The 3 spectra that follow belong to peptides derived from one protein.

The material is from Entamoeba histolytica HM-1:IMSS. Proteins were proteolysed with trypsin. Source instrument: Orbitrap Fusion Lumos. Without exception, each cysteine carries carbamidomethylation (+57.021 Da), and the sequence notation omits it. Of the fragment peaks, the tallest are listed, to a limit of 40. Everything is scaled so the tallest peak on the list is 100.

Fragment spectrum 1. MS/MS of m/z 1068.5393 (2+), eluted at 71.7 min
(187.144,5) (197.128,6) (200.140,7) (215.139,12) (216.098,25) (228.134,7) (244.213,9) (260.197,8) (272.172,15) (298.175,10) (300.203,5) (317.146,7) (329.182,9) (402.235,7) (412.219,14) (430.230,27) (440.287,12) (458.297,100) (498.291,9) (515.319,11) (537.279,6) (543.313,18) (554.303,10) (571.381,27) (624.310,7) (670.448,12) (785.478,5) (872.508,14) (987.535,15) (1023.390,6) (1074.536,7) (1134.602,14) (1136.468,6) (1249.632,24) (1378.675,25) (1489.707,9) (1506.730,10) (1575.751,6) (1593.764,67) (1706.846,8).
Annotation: y2 260.197, y4 458.297, y5 571.381, y6 670.448, y7 785.478, y8 872.508, y9 987.535, y10 1134.602, y11 1249.632, y12 1378.675, y13 1506.730, y14 1593.764, y15 1706.846, b2 215.139, b4 430.230, b5 543.313, y4-H2O 440.287, y13-NH3 1489.707, y14-H2O 1575.751, b2-H2O 197.128, b3-H2O 298.175, b4-H2O 412.219, a2 187.144, a4 402.235, a5 515.319, int NI-CO 200.140, int TN 216.098, int NI 228.134, int TTN 317.146, int TNI 329.182
Putative IDs:
1. LTTNISQEDFDSDVLPTIK (near certain)

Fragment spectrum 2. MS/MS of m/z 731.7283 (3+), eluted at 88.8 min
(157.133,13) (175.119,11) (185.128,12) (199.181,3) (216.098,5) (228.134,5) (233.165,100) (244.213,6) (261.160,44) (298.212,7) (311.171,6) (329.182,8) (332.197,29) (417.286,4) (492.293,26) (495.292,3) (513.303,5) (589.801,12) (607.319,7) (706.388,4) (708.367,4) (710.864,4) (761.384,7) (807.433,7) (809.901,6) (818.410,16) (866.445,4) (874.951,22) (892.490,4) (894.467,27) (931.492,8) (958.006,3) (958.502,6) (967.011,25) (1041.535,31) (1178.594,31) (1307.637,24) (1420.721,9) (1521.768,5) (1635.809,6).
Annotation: y1 175.119, y4 492.293, y5 607.319, y6 706.388, y7 807.433, y8 894.467, y9 1041.535, y10 1178.594, y10²⁺ 589.801, y11 1307.637, y12 1420.721, y12²⁺ 710.864, y13 1521.768, y13²⁺ 761.384, y14 1635.809, y14²⁺ 818.410, y15²⁺ 874.951, y16²⁺ 931.492, y17²⁺ 967.011, b2 261.160, b3 332.197, y14-NH3²⁺ 809.901, y15-NH3²⁺ 866.445, y17-H2O²⁺ 958.006, y17-NH3²⁺ 958.502, a2 233.165, int IA-CO 157.133, int IA 185.128, int NT 216.098, int IN 228.134, int IAI 298.212, int INT-H2O 311.171, int INT 329.182
Putative IDs:
1. FIAIINTLEHFSTVDAFVR (near certain)

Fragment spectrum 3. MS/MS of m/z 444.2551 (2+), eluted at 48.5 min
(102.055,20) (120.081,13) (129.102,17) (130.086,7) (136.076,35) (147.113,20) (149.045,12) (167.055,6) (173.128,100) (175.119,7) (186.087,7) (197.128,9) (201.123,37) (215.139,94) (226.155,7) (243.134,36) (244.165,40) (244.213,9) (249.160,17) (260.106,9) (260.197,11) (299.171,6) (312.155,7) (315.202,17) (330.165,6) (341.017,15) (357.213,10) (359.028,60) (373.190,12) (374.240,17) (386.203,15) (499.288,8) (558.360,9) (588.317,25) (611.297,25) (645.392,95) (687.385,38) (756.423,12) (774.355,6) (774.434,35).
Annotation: y1 147.113, y2 244.165, y3 315.202, y5 588.317, y6 687.385, b2 201.123, y1-H2O 129.102, y1-NH3 130.086, y2-H2O 226.155, a2 173.128, int LVC 373.190
Putative IDs:
1. SLVCLAPK (near certain)

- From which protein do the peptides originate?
  HEAT repeat domain containing protein (EHI_069480, C4LWN6).

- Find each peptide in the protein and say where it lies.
  FIAIINTLEHFSTVDAFVR (275-293), LTTNISQEDFDSDVLPTIK (341-359), SLVCLAPK (416-423).

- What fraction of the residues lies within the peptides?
  A total of 46 of 707 residues (7%).